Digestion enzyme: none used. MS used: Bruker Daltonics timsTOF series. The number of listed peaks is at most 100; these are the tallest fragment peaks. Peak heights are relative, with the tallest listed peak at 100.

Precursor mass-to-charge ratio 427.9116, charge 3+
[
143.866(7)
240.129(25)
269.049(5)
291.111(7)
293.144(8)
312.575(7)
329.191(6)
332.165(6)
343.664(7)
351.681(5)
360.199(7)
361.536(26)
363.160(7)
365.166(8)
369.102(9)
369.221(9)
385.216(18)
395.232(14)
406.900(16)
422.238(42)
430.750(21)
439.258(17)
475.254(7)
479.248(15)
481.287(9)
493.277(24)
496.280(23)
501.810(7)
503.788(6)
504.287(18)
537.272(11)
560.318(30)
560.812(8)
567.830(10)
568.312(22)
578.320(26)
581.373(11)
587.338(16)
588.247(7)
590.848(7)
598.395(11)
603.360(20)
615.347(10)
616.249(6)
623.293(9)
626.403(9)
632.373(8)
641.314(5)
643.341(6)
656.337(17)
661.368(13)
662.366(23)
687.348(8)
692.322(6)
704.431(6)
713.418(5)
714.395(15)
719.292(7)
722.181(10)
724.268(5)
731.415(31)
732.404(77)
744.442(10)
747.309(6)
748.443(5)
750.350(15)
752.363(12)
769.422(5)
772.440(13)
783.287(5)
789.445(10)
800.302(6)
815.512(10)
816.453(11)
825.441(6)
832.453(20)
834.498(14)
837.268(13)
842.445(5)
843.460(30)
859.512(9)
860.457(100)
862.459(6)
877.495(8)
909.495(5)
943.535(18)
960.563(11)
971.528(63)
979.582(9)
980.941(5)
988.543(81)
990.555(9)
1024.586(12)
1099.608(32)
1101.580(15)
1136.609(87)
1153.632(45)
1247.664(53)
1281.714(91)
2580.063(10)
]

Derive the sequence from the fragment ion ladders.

The 3+ precursor ion, m/z 427.9116, has neutral mass 1280.713 Da.

y ions in order from the C-terminus, measured from water plus a proton (19.018):
y ion 422.238: +403.220 = a stretch of undetermined residues
y ion 493.277: +71.039 = A
y ion 656.337: +163.060 = Y
y ion 769.422: +113.085 = L/I
y ion 1024.586: +255.164 = a mass that would fit R + V
y ion 1153.632: +129.046 = E
The gap from the last y ion to the whole peptide (MH+) is 128.09, which corresponds to K

b-ion ladder, read starting at the N-terminus, from a single proton (1.007):
b ion 626.403: +625.396 = a stretch of undetermined residues
b ion 988.543: +362.140 = a stretch of undetermined residues
What remains between the final b ion and the whole peptide (MH+, less water)? 275.17 = a mass that would fit F + K

Given the precursor mass, the b ion at 988.543 and the y ion at 422.238 break bonds that are 128.05 apart: Q

Together the steps give KE<gap 255.164>LYAQ<gap 275.17>, with each open stretch written as its mass. I and L are not distinguished.

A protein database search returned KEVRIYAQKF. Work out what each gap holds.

- VR: calculated 255.170, observed 255.164
- KF: calculated 275.163, observed 275.17
Its calculated mass is 1280.724 Da, and the precursor gives 1280.713.

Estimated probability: 99%
Peaks accounted for:
| m/z | ion |
|---|---|
| 1281.714 | prec |
| 1136.609 | y9-NH3 |
| 988.543 | b8 |
| 971.528 | b8-NH3 |
| 1153.632 | y9 |
| 422.238 | y3 |
| 1099.608 | b9-NH3 |
| 843.460 | b7-NH3 |
| 240.129 | b2-H2O |
| 493.277 | y4 |
| 496.280 | b4-NH3 |
| 568.312 | y9-H2O^2+ |
| 430.750 | b7^2+ |
| 385.216 | y6^2+ |
| 504.287 | y8-NH3^2+ |
| 656.337 | y5 |
| 395.232 | b6^2+ |
| 772.440 | b6-NH3 |
| 1024.586 | y8 |
| 960.563 | a8 |
| 598.395 | a5 |
| 789.445 | b6 |
| 626.403 | b5 |
| 363.160 | YAQ internal |
| 769.422 | y6 |